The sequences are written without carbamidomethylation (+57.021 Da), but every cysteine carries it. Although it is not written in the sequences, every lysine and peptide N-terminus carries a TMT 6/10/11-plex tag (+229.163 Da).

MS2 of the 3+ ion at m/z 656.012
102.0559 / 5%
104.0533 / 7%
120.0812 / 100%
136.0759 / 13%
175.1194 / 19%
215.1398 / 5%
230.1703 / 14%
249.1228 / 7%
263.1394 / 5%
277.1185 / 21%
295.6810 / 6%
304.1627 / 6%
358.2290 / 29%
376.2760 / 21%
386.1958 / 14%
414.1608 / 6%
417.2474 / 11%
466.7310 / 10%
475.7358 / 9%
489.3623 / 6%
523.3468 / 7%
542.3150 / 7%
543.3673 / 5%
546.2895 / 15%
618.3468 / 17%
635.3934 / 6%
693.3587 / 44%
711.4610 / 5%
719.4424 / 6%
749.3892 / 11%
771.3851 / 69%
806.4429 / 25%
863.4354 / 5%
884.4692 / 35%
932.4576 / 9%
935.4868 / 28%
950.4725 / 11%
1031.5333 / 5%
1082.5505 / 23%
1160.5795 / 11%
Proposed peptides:
#1 QPSNDLFEIFEIER, probability 0.99
Theoretical neutral mass: 1965.0046 Da | Backbone bonds with an ion: 11 of 13 | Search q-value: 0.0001 | From protein: Nephronectin (Npnt, A0A0G2K8C1) | Organism: Rattus norvegicus | Order taken from the database: P2-S3, N4-D5
Peak annotations:
102.0559 / 5% [imm. E]
104.0533 / 7% [?]
120.0812 / 100% [imm. F]
136.0759 / 13% [?]
175.1194 / 19% [y1]
215.1398 / 5% [?]
230.1703 / 14% [whole tag]
249.1228 / 7% [internal FE-CO]
263.1394 / 5% [?]
277.1185 / 21% [internal FE]
295.6810 / 6% [?]
304.1627 / 6% [y2]
358.2290 / 29% [b1]
376.2760 / 21% [?]
386.1958 / 14% [?]
414.1608 / 6% [internal PSND]
417.2474 / 11% [y3]
466.7310 / 10% [?]
475.7358 / 9% [?]
489.3623 / 6% [?]
523.3468 / 7% [?]
542.3150 / 7% [b3]
543.3673 / 5% [?]
546.2895 / 15% [y4]
618.3468 / 17% [?]
635.3934 / 6% [?]
693.3587 / 44% [y5]
711.4610 / 5% [?]
719.4424 / 6% [?]
749.3892 / 11% [?]
771.3851 / 69% [b5]
806.4429 / 25% [y6]
863.4354 / 5% [?]
884.4692 / 35% [b6]
932.4576 / 9% [?]
935.4868 / 28% [y7]
950.4725 / 11% [?]
1031.5333 / 5% [b7]
1082.5505 / 23% [y8]
1160.5795 / 11% [b8]

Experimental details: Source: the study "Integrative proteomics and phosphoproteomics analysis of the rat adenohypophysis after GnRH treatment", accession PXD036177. Species sampled: Rattus norvegicus. Experimental condition: material: adenohypophysis; multiplexed conditions: negative control and GnRH (gonadorelin) treated. The digestion used trypsin. Data were collected with HCD fragmentation on Q Exactive HF.